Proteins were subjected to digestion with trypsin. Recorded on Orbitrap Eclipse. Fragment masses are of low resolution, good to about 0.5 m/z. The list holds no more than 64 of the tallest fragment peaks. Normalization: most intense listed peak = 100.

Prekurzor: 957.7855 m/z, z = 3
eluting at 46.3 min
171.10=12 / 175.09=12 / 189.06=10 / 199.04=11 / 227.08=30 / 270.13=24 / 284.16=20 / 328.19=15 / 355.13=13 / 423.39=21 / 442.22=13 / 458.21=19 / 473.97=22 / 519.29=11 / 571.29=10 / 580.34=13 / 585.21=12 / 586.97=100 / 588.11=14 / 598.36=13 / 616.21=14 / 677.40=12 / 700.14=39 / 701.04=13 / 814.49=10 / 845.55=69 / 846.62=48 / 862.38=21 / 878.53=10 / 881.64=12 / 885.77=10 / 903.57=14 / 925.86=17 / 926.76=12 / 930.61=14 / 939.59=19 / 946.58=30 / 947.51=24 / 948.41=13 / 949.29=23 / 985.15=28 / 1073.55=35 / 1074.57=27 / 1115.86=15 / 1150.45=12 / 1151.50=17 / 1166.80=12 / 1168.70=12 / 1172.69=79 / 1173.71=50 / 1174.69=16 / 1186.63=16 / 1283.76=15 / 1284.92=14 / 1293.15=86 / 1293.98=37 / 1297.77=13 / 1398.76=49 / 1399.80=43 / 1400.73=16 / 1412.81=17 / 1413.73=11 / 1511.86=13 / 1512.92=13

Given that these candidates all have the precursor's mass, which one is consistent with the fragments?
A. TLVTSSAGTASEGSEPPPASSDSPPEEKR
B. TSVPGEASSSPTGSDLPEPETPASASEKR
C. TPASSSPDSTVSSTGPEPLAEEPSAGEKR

Select B (TSVPGEASSSPTGSDLPEPETPASASEKR). Matched b and y ions stand at 2 for A, 20 for B and 7 for C.

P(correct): 99%
Fragment ions: 171.10 (b2-H2O) | 175.09 (y1) | 189.06 (b2) | 270.13 (b3-H2O) | 423.39 (y8²⁺) | 442.22 (b5) | 473.97 (y9²⁺) | 519.29 (y4) | 571.29 (b6) | 586.97 (y11²⁺) | 677.40 (y6) | 700.14 (y13²⁺) | 845.55 (y8) | 846.62 (y8 iso1) | 862.38 (y26³⁺) | 903.57 (b10) | 946.58 (y9) | 985.15 (y19²⁺) | 1073.55 (a12) | 1115.86 (y22²⁺) | 1151.50 (y23²⁺) | 1172.69 (y11) | 1173.71 (y11 iso1) | 1283.76 (y12-H2O or y26-H2O²⁺) | 1398.76 (y13) | 1399.80 (y13 iso1) | 1511.86 (y14) | 1512.92 (y14 iso1)